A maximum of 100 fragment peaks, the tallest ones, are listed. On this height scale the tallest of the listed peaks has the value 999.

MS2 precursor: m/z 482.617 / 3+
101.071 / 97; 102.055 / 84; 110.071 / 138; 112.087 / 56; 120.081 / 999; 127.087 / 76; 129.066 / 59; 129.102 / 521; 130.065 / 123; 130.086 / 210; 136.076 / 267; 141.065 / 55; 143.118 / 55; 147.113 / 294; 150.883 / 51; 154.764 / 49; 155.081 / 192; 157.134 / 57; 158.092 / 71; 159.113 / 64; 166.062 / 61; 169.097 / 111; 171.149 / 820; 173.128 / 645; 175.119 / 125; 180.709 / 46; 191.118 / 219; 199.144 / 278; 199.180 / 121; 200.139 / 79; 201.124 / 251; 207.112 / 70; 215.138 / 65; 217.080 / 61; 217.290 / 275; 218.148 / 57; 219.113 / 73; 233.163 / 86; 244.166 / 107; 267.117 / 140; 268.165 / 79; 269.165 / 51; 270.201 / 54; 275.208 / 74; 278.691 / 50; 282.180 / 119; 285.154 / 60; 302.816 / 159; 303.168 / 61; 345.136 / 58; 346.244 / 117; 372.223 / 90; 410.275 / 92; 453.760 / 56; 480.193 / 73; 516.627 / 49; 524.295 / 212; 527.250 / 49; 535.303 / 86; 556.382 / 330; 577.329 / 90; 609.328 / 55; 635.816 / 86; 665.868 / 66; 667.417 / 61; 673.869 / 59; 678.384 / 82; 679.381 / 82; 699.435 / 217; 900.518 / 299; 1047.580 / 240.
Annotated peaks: 147.113 (y1 +K); 275.208 (y2 +K); 346.244 (y3 +A); 556.382 (y5 +PL); 278.691 (y5++); 900.518 (y8 +SEQ); 1047.580 (y9 +F); 524.295 (y9++); 199.144 (b2 +VV); 129.102 (y1-H2O); 130.086 (y1-NH3); 667.417 (y6-NH3); 268.165 (b3-H2O); 171.149 (a2); 282.180 (int. PLA); 410.275 (int. PLAK); 101.071 (imm. Q); 102.055 (imm. E); 120.081 (imm. F)
Putative IDs:
1. VVSLFSEQPLAKK	99%
PTMs: none
Cleavages seen: 7 of 12
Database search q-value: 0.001
Taxon: Mus musculus

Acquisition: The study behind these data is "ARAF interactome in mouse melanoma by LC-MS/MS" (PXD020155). The material is from Mus musculus. Conditions of this sample: strain: NRAS-mutated mouse melanoma cells; material: cultured melanoma cells; medium: HAM F-12 with 10% fetal bovine serum; extract: anti-ARAF immunoprecipitation, on-bead tryptic digest. The protein sample was treated with trypsin for digestion. Which instrument and fragmentation? Q Exactive HF-X and HCD.